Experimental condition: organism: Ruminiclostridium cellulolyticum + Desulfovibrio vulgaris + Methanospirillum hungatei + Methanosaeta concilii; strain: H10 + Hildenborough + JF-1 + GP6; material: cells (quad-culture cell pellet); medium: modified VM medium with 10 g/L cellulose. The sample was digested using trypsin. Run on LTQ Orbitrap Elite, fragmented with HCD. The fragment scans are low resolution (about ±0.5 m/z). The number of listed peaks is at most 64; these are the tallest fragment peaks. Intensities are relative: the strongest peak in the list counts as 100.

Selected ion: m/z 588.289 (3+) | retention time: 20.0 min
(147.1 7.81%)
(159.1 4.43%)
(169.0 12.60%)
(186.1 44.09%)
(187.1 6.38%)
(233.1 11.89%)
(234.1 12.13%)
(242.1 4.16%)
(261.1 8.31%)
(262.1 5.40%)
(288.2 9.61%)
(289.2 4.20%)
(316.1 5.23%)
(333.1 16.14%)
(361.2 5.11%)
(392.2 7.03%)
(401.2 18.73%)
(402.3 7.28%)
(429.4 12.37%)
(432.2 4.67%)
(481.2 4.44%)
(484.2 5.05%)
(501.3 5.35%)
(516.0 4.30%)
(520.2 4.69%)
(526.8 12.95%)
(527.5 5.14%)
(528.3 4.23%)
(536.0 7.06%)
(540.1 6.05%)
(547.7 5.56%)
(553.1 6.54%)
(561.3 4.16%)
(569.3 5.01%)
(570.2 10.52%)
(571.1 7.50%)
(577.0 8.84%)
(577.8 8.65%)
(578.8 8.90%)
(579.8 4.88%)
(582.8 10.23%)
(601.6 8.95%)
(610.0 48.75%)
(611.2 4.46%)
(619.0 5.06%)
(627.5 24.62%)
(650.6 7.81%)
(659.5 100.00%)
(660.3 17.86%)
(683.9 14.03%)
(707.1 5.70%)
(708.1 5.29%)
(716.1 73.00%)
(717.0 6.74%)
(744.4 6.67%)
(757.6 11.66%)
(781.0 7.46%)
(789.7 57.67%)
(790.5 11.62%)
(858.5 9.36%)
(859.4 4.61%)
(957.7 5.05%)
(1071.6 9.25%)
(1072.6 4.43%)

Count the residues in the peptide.
The peptide is 16 residues long.

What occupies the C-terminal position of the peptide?
Lysine, i.e. K.

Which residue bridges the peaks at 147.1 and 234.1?
The gap comes to 87.0. The residue that fits is serine (S), residue mass 87.0.

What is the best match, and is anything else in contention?
* ANFLVM(+15.99)NVNHSQGTSK (prob. 0.99)

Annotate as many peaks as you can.
y1 = 147.1, y2 = 234.1, y4 = 392.2, y5 = 520.2, y5^2+ = 261.1, y7 = 744.4, y8 = 858.5, y10 = 1071.6, y11^2+ = 610.0, y12^2+ = 659.5, y13^2+ = 716.1, y14^2+ = 789.7, y14^3+ = 526.8, b2 = 186.1, b3 = 333.1, b10^2+ = 578.8, b2-17 = 169.0, b3-17 = 316.1, b9-18^2+ = 501.3, b10-17^2+ or b10-18^2+ = 570.2, y8 iso1 = 859.4, y10 iso1 = 1072.6